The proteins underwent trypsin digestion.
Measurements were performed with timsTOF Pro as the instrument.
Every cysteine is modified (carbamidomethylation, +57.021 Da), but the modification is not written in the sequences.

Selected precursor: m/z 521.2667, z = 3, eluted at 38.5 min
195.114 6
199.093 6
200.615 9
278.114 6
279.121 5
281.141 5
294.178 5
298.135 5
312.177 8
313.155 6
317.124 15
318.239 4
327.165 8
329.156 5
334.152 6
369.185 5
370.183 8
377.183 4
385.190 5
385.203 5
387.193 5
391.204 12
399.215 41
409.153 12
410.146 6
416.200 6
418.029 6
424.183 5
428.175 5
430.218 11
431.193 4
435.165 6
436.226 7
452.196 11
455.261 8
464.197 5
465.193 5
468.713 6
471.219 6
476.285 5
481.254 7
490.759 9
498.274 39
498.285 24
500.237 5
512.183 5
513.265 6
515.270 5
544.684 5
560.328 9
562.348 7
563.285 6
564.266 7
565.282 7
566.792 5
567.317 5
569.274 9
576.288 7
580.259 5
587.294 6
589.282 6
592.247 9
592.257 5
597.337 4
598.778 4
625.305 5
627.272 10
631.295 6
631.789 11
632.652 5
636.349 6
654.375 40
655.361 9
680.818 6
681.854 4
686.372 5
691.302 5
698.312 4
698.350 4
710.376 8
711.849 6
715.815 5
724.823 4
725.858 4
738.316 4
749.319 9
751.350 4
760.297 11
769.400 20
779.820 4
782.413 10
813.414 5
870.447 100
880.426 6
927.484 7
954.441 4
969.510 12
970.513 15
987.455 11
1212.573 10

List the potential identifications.
LAMNYVTN[Deamidated]GVVSHR
Chance of being right: 0.99

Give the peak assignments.
312.177 (y2); 399.215 (y3); 498.274 (y4); 597.337 (y5); 654.375 (y6); 769.400 (y7); 385.203 (y7 2+); 870.447 (y8); 969.510 (y9); 566.792 (y10 2+); 430.218 (b4); 481.254 (y4-NH3); 636.349 (y6-H2O); 680.818 (y12-NH3 2+); 515.270 (precursor-H2O 3+); 377.183 (int(NYV)); 409.153 (int(MNY)); 970.513 (y9 isotope)

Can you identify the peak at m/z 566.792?
It is y10 2+ at m/z 566.792: the last 10 residues (YVTNGVVSHR), charge 2+.

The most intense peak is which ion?
Assignment for m/z 870.447: y8, i.e. the last 8 residues (TNGVVSHR), charge 1+.

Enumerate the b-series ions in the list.
b4.